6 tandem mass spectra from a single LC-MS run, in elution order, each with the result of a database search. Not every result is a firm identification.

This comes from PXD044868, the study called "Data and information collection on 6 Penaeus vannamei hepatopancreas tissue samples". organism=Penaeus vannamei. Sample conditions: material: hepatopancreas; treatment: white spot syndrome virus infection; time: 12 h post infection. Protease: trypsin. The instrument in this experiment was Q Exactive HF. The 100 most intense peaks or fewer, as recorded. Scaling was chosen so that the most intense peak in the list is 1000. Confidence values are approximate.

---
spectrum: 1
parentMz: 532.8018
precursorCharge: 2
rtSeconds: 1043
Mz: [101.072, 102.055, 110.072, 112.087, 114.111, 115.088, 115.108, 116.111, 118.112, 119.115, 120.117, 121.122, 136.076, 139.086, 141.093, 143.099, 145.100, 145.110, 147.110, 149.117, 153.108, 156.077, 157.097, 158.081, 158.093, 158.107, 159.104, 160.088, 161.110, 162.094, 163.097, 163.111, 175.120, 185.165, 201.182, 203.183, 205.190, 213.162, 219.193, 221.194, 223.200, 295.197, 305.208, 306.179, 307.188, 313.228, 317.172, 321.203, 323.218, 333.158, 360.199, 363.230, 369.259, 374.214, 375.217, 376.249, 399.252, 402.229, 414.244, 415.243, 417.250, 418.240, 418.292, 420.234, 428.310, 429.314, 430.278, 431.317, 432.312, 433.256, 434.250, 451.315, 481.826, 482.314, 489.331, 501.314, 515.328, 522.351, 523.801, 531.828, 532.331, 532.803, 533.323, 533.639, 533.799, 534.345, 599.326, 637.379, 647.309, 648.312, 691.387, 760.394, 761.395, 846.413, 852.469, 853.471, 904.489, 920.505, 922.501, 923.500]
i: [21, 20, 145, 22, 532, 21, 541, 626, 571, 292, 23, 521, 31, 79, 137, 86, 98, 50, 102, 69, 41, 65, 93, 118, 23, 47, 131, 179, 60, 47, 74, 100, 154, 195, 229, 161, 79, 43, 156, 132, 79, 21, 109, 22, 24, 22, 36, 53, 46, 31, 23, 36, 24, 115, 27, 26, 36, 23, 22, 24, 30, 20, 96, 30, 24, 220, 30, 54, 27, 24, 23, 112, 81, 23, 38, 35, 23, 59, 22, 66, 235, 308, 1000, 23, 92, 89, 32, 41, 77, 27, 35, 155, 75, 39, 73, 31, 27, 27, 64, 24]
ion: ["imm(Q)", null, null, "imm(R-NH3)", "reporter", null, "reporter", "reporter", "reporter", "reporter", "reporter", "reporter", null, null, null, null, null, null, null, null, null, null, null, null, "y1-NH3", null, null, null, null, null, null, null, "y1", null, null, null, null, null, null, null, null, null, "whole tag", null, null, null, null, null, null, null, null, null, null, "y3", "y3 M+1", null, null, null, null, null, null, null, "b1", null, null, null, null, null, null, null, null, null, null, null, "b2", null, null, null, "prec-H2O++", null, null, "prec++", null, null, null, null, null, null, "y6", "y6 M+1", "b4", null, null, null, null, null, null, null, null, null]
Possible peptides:
  (+304.21)-LASDQAR [less likely, 25%]

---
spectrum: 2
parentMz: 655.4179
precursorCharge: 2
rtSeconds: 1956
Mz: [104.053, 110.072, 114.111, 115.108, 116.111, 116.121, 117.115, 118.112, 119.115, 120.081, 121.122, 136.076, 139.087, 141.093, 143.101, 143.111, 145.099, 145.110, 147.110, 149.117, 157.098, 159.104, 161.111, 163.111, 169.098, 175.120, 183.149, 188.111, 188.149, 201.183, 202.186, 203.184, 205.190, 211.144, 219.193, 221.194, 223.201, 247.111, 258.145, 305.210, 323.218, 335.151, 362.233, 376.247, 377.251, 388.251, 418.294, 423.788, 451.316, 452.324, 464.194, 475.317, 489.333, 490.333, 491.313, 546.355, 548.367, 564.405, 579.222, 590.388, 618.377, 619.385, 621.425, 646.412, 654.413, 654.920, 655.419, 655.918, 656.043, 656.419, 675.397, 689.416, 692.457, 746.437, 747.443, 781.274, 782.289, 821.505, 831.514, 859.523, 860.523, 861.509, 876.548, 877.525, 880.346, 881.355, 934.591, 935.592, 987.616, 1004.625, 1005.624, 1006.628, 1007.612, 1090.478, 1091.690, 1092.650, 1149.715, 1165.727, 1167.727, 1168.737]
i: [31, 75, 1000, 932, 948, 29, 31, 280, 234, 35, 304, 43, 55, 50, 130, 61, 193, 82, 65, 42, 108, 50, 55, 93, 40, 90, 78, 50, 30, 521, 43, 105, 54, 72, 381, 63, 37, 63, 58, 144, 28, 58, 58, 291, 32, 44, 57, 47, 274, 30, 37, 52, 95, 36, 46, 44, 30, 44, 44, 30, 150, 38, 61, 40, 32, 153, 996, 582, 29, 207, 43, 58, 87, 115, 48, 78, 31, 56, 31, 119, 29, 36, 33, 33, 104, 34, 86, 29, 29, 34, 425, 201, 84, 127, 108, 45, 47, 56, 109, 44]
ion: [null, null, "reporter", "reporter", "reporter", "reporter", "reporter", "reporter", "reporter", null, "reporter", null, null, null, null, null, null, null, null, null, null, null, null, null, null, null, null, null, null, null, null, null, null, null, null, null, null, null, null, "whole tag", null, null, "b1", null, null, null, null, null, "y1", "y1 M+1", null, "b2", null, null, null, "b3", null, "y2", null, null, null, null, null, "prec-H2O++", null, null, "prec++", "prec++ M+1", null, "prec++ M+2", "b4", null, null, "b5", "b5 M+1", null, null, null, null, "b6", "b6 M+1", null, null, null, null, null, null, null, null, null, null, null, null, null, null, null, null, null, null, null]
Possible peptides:
  (+304.21)-GLAEAIK(+304.21) [less likely, 30%]
  (+304.21)-AGLEALK(+304.21) [less likely, 20%]

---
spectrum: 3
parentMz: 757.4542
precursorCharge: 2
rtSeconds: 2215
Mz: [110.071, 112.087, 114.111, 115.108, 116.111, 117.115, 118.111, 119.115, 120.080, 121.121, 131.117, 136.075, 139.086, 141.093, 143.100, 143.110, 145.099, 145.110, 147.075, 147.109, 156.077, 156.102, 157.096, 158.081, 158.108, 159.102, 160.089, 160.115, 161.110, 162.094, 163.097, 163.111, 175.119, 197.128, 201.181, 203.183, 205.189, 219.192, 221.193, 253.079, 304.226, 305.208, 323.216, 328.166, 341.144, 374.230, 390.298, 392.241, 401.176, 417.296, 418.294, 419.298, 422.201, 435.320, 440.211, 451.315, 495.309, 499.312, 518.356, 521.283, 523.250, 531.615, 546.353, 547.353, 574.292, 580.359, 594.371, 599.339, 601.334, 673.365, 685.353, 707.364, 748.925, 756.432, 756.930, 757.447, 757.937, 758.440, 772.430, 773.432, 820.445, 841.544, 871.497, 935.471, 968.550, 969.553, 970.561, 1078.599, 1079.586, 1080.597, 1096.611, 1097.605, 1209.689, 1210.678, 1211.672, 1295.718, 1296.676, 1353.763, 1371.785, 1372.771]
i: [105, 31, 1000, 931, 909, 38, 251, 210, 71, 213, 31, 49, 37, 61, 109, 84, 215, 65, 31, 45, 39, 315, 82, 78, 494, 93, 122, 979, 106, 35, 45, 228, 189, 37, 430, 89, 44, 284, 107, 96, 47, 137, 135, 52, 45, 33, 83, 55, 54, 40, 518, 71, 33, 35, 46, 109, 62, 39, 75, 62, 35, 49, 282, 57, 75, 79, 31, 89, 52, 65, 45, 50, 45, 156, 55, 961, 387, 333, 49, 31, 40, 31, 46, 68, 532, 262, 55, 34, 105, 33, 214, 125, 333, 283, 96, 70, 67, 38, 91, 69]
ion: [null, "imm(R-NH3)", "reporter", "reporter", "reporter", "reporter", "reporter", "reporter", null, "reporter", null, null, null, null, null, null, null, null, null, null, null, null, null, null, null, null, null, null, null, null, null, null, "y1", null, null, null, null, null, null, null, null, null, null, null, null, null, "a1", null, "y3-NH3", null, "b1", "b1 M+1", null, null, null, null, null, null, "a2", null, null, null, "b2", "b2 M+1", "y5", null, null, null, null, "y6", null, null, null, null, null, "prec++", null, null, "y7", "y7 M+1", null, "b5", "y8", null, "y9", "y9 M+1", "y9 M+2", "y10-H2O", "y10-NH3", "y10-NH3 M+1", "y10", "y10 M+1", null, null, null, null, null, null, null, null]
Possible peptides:
  (+304.21)-LQPVVVGVNER [almost certain, 99%]
Calculated monoisotopic mass: 1512.8931 Da | Matched intensity: 48% | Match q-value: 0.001

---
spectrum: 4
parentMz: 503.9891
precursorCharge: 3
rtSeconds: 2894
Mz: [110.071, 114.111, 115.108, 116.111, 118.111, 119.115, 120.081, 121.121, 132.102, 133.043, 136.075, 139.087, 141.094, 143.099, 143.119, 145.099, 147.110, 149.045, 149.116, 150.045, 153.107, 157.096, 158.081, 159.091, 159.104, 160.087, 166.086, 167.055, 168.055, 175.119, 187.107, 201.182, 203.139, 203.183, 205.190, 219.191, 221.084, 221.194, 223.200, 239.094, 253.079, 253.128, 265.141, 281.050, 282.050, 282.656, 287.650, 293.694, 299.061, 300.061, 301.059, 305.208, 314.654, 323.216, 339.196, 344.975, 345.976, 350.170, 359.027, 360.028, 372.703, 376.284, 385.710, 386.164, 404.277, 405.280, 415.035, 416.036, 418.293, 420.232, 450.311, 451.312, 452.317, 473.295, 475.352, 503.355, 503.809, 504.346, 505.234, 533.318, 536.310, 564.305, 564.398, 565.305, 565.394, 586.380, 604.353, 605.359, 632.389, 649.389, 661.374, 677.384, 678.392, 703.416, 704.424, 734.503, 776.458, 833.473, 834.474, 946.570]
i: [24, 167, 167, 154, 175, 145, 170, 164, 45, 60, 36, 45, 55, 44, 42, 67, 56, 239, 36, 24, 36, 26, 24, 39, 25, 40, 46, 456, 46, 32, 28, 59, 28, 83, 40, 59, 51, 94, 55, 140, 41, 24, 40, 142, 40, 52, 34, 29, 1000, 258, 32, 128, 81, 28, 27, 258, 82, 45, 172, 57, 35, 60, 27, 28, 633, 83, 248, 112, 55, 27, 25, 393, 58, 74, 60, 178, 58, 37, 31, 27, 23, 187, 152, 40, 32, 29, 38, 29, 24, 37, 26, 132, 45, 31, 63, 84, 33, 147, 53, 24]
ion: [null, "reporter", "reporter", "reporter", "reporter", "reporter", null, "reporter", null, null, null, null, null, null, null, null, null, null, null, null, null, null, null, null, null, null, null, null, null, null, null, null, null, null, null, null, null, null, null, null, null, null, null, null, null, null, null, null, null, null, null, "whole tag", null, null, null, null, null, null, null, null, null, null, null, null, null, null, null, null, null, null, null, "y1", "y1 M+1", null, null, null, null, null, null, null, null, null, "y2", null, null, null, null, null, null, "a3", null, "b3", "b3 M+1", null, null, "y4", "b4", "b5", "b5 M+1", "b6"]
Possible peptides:
  (+304.21)-QFPVGILK(+304.21) [about even, 55%]

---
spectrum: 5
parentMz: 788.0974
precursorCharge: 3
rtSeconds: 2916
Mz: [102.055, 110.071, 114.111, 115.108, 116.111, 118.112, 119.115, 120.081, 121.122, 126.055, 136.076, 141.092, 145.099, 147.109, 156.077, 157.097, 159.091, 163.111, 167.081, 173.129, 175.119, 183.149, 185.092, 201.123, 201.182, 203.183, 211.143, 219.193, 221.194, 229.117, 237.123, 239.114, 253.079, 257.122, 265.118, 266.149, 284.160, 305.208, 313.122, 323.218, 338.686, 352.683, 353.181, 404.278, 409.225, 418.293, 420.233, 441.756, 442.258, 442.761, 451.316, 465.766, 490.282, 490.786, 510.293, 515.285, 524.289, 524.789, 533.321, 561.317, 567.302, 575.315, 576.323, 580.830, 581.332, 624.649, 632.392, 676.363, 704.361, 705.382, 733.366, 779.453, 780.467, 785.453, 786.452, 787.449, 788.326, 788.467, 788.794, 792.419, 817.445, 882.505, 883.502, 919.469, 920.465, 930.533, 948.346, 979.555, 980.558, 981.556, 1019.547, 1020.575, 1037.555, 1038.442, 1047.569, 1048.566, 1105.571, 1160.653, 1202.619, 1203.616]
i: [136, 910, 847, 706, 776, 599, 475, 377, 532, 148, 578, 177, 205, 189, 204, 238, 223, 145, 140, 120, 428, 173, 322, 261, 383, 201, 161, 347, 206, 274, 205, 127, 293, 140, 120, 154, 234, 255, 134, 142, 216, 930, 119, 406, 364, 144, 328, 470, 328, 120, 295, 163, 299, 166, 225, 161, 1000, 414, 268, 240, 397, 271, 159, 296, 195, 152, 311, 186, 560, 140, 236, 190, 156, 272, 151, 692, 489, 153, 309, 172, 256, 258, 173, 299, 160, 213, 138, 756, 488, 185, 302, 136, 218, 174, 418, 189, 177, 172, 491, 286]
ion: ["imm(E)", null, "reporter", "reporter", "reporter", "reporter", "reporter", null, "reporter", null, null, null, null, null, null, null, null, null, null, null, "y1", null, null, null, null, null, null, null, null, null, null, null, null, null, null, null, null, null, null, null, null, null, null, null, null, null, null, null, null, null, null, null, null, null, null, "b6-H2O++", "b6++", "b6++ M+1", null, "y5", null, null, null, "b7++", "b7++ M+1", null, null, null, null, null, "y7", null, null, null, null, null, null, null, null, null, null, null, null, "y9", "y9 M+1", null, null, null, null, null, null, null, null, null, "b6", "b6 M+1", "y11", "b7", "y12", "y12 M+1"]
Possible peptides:
  (+304.21)-RDQLTEIPSVSVGDMLAAR [almost certain, 98%]
Calculated monoisotopic mass: 2361.2629 Da | Matched intensity: 31% | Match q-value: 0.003

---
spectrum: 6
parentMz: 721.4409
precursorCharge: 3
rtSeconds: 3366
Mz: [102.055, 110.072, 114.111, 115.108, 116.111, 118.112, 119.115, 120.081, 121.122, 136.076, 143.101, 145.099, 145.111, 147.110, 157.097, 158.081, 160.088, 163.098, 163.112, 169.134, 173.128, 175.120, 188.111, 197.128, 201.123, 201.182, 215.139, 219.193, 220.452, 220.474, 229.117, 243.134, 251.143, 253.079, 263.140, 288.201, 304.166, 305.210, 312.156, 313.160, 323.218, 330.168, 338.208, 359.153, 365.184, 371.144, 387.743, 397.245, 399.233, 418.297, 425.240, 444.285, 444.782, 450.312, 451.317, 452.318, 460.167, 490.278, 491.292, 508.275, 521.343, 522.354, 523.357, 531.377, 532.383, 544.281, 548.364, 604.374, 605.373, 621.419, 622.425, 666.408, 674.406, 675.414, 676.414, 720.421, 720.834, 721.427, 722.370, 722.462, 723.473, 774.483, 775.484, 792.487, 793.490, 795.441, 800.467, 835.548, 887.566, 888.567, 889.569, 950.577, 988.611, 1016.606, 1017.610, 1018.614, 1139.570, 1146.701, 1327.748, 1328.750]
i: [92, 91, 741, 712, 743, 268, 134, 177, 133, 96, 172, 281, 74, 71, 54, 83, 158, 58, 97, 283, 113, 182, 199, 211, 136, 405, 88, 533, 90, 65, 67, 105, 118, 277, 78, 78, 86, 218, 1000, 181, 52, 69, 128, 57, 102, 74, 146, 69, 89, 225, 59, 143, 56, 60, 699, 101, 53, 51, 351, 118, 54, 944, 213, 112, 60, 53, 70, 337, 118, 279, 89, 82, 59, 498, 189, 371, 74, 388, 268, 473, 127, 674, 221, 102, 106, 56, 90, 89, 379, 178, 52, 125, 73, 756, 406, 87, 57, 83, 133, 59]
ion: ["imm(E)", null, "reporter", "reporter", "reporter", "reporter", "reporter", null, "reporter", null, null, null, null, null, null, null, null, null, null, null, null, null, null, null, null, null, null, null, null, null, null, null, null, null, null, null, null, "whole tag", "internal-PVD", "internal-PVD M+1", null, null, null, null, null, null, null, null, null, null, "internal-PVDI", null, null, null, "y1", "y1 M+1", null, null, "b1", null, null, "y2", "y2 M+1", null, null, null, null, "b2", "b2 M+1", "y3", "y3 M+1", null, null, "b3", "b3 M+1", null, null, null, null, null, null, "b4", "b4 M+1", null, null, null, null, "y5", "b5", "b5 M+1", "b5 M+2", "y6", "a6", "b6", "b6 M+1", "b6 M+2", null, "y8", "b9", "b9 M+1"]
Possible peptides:
  (+304.21)-WIAVLEPVDITVAK(+304.21) [almost certain, 99%]
Calculated monoisotopic mass: 2161.2972 Da | Matched intensity: 57% | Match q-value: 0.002